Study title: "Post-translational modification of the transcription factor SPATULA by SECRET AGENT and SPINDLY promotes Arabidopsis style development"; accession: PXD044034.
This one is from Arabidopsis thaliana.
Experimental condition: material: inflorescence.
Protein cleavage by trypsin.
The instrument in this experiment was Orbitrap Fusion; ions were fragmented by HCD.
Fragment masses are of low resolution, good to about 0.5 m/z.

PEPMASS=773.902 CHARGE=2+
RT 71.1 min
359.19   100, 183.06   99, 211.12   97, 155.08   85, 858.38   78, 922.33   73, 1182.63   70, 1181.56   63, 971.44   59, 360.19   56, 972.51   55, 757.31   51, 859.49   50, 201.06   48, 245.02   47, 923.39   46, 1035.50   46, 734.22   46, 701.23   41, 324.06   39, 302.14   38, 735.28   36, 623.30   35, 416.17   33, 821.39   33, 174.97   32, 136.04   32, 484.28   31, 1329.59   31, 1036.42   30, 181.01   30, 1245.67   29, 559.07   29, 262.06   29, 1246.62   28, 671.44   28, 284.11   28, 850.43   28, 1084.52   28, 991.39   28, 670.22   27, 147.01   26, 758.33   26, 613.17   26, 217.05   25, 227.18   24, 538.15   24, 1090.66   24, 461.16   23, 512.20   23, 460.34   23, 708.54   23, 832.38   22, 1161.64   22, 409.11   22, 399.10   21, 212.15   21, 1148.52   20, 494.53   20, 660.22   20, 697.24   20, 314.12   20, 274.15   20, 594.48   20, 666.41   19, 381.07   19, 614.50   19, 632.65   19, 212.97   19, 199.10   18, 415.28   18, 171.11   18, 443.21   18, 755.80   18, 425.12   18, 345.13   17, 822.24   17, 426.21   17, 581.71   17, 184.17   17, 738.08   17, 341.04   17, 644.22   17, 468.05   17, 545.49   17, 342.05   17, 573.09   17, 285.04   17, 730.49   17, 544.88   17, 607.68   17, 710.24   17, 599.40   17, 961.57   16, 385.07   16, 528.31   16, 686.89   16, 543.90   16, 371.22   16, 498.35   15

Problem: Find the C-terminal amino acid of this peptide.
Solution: Arginine (R).

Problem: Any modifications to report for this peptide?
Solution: Yes. Modification entry: oxidation on M12.

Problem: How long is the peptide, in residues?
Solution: Peptide length = 14 residues.

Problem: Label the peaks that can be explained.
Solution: 155.08 = b2, 174.97 = y1, 262.06 = y2, 274.15 = a3, 284.11 = b3-18, 302.14 = b3, 371.22 = a4, 399.10 = b4, 409.11 = y3, 484.28 = a5, 512.20 = b5, 538.15 = y4, 623.30 = y11^2, 734.22 = y6, 821.39 = y7, 822.24 = y7+i, 922.33 = y8, 923.39 = y8+i, 1035.50 = y9, 1036.42 = y9+i, 1148.52 = y10, 1245.67 = y11, 1246.62 = y11+i

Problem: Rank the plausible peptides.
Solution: GPFPLLTSPVEM(ox)SR, high